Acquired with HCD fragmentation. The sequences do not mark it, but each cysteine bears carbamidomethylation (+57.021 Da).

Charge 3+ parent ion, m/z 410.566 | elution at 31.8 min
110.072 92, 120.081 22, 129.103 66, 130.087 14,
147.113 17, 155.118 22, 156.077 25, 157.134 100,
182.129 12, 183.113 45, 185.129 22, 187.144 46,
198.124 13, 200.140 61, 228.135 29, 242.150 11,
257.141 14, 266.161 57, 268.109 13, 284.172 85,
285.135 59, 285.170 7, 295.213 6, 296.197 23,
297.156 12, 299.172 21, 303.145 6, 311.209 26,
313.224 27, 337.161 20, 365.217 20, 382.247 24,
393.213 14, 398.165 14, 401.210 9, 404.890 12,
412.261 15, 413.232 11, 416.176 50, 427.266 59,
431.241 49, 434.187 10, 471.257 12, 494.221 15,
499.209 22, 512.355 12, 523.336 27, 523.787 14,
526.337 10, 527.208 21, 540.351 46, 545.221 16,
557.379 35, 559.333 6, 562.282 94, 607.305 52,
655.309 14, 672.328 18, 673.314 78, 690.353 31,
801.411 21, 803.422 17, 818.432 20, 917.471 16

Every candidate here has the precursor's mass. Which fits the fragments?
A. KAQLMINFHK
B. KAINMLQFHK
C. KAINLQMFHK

Candidate C.

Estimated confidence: 99%
Ion assignments: {"AI-CO internal": 157.134, "y4": 562.282, "imm. H": 110.072, "y2": 284.172, "y5-NH3": 673.314, "y1-H2O": 129.103, "b2": 200.140, "FH internal": 285.135, "b4": 427.266, "y2-H2O": 266.161, "MFH internal": 416.176, "y3": 431.241, "b5": 540.351, "b2-NH3": 183.113, "IN internal": 228.135, "b3": 313.224, "b3-NH3": 296.197, "AI internal": 185.129, "imm. F": 120.081, "AIN internal": 299.172, "y5-NH3++": 337.161, "y1": 147.113, "y6": 803.422, "y7": 917.471, "FH-CO internal": 257.141, "y1-NH3": 130.087, "p-NH3+++": 404.890, "a5": 512.355, "b2-H2O": 182.129, "y3-H2O": 413.232, "LQ internal": 242.150, "b3-H2O": 295.213}